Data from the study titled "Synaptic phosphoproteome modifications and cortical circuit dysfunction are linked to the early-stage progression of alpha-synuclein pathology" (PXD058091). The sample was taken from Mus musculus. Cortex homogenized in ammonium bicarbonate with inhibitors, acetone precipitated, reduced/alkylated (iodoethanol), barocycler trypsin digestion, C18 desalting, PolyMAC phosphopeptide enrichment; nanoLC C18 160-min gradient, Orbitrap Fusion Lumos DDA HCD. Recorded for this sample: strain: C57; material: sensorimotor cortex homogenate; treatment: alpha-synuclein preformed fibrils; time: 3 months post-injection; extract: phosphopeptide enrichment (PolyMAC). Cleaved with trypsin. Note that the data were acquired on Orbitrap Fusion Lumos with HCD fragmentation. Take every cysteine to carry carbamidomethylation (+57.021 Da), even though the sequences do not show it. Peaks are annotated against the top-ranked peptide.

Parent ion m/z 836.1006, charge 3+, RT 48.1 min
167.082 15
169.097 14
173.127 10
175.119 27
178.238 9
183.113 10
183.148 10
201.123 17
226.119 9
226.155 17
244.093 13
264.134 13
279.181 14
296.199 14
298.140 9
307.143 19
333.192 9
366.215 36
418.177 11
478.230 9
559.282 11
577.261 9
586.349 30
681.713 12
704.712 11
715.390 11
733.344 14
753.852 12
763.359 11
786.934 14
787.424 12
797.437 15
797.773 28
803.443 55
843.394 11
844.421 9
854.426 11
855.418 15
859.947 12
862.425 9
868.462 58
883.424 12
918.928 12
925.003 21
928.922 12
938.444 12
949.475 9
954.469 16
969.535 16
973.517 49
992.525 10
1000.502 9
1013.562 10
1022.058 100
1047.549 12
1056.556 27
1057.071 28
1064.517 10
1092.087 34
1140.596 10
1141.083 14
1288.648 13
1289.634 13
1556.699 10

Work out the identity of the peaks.
169.097 is internal PA, 173.127 is internal SL-CO, 175.119 is y1, 183.113 is internal SL-H2O, 201.123 is internal SL, 226.119 is internal PAG, 226.155 is b2, 279.181 is b3-H2O, 333.192 is y3, 366.215 is b4-H3PO4, 559.282 is y5, 803.443 is precursor-H3PO4^3, 859.947 is y16-NH3^2, 868.462 is y16^2, 925.003 is y17^2, 969.535 is y9, 973.517 is y18^2, 1022.058 is y19^2, 1056.556 is y20-H3PO4^2, 1092.087 is y21-H3PO4^2, 1140.596 is y22-H3PO4^2, 1141.083 is y21^2

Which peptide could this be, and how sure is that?
- KPAS(ph)PPLPAGQQERPSLIPETGR (prob. 95%)

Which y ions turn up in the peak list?
y1, y3, y5, y9, y16, y17, y18, y19 and y21.

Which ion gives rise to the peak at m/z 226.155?
The signal at m/z 226.155 corresponds to b2, namely the first 2 residues (KP), charge 1+.

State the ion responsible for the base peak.
Peak at m/z 1022.058, assigned y19^2: the last 19 residues (PPLPAGQQERPSLIPETGR), charge 2+.

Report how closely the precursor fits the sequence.
Error in ppm: +2.3 (calculated m/z 836.0986).